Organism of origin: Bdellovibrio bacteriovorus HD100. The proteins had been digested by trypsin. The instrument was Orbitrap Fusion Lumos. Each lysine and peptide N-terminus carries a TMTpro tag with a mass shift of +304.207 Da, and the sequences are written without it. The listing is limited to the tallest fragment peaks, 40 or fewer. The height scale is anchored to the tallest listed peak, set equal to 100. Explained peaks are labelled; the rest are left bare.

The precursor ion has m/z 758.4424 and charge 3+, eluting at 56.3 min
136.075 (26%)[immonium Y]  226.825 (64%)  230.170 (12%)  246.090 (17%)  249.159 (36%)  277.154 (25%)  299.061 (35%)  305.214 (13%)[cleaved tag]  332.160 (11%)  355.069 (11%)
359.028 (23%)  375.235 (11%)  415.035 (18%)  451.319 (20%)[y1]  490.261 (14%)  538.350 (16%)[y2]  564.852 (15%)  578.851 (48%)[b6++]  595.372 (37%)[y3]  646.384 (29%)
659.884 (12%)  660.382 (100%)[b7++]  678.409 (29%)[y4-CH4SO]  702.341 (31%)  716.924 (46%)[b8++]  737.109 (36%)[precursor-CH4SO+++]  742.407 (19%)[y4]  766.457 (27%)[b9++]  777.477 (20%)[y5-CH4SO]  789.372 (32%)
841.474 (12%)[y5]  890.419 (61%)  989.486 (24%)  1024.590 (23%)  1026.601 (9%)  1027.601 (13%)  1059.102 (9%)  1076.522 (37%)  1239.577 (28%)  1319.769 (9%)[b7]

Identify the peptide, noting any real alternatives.
KAYGGAYIVM(+15.99)GSK
Confidence: 0.99